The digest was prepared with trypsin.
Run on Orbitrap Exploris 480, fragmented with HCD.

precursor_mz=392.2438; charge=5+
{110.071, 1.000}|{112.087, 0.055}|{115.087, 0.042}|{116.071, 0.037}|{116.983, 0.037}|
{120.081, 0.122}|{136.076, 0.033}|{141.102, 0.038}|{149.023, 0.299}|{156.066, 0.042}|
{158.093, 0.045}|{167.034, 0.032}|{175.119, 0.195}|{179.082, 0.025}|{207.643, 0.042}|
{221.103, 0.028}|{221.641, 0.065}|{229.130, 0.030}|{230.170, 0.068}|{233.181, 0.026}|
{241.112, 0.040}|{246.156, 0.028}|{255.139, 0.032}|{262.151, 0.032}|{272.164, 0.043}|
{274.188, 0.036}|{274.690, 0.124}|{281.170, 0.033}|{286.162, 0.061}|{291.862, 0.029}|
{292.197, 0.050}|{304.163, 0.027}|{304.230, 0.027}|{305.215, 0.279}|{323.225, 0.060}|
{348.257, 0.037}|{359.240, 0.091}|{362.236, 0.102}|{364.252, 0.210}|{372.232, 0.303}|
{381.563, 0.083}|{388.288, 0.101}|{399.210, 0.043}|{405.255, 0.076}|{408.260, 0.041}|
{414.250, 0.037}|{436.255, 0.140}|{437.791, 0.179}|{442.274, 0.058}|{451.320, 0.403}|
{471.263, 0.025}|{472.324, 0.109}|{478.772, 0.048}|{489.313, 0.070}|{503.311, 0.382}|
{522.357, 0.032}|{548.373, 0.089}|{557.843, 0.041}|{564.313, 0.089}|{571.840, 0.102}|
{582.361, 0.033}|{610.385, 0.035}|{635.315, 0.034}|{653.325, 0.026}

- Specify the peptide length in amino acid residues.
  Number of residues: 9.

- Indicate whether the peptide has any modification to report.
  Yes, modified as follows: a TMTpro tag on the N-terminus, a TMTpro tag on K2 and a TMTpro tag on K9.

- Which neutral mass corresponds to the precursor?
  Using (m/z − 1.00728) × 5, the mass is 1956.183 Da.

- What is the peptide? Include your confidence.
  [TMTpro]-HK[TMTpro]MHVPAPK[TMTpro] - very strong

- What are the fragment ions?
  110.071 [imm. H], 451.320 [y1], 503.311 [b3++], 305.215 [intact tag], 437.791 [b2++], 274.690 [y2++], 571.840 [b4++], 548.373 [y2], 381.563 [b4+++], 221.641 [b1++], 442.274 [b1], 292.197 [b2+++]

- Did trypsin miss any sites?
  The enzyme failed to cut after K2, giving a count of 1.

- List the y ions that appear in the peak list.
  y1 and y2.

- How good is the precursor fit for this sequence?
  The theoretical value, m/z 392.2455, yields a relative error of -4.4 ppm.

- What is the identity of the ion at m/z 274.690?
  The peak at m/z 274.690 is assigned to y2++, which represents the last 2 residues (PK), charge 2+.